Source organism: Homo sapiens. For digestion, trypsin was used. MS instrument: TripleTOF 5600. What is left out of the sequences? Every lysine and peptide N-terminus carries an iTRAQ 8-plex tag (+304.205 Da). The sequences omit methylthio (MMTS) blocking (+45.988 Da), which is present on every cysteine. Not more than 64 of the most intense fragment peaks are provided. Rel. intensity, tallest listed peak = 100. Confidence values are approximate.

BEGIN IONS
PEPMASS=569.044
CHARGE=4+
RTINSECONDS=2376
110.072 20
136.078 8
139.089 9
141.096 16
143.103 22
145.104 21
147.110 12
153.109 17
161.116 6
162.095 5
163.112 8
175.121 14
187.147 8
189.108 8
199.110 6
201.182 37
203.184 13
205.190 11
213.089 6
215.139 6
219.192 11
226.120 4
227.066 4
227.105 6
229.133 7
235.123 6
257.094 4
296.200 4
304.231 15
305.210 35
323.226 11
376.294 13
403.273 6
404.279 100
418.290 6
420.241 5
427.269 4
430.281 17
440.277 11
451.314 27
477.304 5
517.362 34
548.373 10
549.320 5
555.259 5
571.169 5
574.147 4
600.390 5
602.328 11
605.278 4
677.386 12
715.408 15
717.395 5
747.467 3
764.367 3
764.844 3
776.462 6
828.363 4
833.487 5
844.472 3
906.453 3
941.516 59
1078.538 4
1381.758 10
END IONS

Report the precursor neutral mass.
2272.147 Da. Working: subtract the proton mass 1.00728 from the m/z, then multiply by 4.

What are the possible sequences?
VLTEDEM[+15.9949]GHPEIGDAIAR
How sure: probable

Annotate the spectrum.
ion	m/z
immonium H	110.072
y1	175.121
y2-17	229.133
b1	404.279
y4	430.281
b2	517.362
b3-18	600.390
y6	602.328
y7	715.408
b4	747.467
y15^2	828.363
b5-18	844.472
y9	941.516